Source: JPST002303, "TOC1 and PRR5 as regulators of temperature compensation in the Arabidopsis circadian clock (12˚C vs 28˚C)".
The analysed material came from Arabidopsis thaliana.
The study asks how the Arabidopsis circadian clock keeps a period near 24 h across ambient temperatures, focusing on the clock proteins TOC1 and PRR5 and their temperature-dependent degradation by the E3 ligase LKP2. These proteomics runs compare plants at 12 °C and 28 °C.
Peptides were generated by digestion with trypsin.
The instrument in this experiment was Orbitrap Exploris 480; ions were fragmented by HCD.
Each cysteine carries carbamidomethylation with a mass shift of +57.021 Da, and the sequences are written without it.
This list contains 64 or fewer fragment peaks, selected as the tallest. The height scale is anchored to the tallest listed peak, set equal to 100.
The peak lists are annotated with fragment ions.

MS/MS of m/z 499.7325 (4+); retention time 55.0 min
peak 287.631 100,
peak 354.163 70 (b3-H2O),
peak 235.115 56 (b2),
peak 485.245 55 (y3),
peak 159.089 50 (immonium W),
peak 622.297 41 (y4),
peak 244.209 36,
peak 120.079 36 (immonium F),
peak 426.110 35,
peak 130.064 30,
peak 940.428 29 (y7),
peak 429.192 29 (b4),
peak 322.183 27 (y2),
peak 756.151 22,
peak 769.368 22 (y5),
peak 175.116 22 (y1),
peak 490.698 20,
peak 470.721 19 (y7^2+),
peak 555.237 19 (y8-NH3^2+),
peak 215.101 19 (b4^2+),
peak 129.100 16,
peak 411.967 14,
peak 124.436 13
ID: HPHGPSEQWGNFHYFR
Estimated confidence: 90%
Alternative assignments: none in contention
Chemical formula: C93H118N28O23
Calculated monoisotopic mass: 1994.8925 Da
Precursor mass error: +4.2 ppm
Share of listed intensity explained: 63%
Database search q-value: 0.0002
Measured neutral mass: 1994.901 Da